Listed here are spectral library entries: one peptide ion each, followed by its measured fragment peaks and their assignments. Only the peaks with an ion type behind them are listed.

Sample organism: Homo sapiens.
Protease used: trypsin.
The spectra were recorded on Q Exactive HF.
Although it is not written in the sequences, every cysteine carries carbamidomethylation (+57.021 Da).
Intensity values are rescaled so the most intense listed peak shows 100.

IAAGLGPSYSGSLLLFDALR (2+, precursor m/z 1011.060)
<peaks>
175.119 (21) y(1)
185.129 (12) b(2)
242.150 (15) internal-AGL
285.192 (58) a(4)
313.187 (67) b(4)
342.214 (14) y(3)-17
359.238 (31) y(3)
621.340 (22) y(5)
734.424 (27) y(6)
847.493 (28) y(7)
1104.639 (62) y(10)
1191.660 (73) y(11)
1354.711 (27) y(12)
1538.799 (87) y(14)
1595.843 (100) y(15)
</peaks>
Reliability: 99%

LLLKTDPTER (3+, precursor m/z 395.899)
<peaks>
175.118 (33) y(1)
199.180 (59) a(2)
304.165 (6) y(2)
405.212 (7) y(3)
423.716 (6) y(7)^2
458.260 (7) internal-LKTD
480.264 (9) y(8)^2
502.261 (100) y(4)
718.345 (35) y(6)
846.433 (6) y(7)
</peaks>
Reliability: 99%

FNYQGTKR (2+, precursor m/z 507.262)
<peaks>
120.081 (100) imm(F)
136.076 (21) imm(Y)
175.119 (28) y(1)
234.124 (4) a(2)
245.092 (11) b(2)-17
262.119 (31) b(2)
286.663 (2) y(5)-17^2
292.128 (4) internal-YQ
303.213 (3) y(2)
376.706 (6) y(6)^2
425.183 (4) b(3)
433.725 (4) y(7)^2
461.283 (38) y(4)
571.322 (4) y(5)-18
572.308 (4) y(5)-17
589.341 (27) y(5)
752.406 (46) y(6)
849.423 (3) y(7)-17
866.438 (15) y(7)
</peaks>
Reliability: 99%

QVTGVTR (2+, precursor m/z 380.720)
<peaks>
101.072 (8) a(1)
112.087 (7) imm(R-17)
157.110 (3) y(1)-18
158.093 (3) y(1)-17
175.119 (32) y(1)
200.139 (31) a(2)
210.124 (13) b(2)-18
211.108 (3) b(2)-17
228.136 (4) b(2)
258.148 (9) y(5)-18^2
259.139 (12) y(2)-17
276.167 (28) y(2)
312.157 (3) b(3)-17
371.714 (27) parent-18^2
375.233 (18) y(3)
432.256 (61) y(4)
515.296 (6) y(5)-18
533.304 (100) y(5)
</peaks>
Reliability: 99%

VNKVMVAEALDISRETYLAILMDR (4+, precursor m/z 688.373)
<peaks>
102.056 (9) imm(E)
136.076 (73) imm(Y)
157.133 (16) internal-AL-28
175.119 (71) y(1)
185.128 (9) internal-AL
201.089 (7) internal-AE
325.183 (9) b(3)-17
342.211 (9) b(3)
421.186 (71) y(3)
441.285 (14) b(4)
534.270 (100) y(4)
572.321 (13) b(5)
647.355 (64) y(5)
671.396 (14) b(6)
718.391 (74) y(6)
790.922 (41) y(13)^2
831.471 (11) y(7)
848.433 (33) y(14)^2
848.937 (40) y(14)^2 13C
870.455 (10) b(16)-17^2
878.966 (16) b(16)^2
904.972 (34) y(15)^2
940.488 (17) y(16)^2
960.488 (12) b(17)^2
960.984 (16) b(17)^2 13C
</peaks>
Reliability: 99%

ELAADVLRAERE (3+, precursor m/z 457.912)
<peaks>
102.056 (6) a(1)
115.087 (18) internal-AA-28
143.081 (6) internal-AA
185.165 (29) internal-VL-28
213.159 (21) internal-VL
215.139 (39) a(2)
225.124 (8) b(2)-18
258.107 (6) internal-AAD
296.160 (5) b(3)-18
304.160 (4) y(2)
387.214 (6) y(6)^2
436.751 (65) y(7)^2
485.751 (4) y(8)-17^2
494.264 (71) y(8)^2
529.782 (79) y(9)^2
565.301 (100) y(10)^2
643.315 (8) y(5)-17
756.394 (14) y(6)-17
</peaks>
Reliability: 99%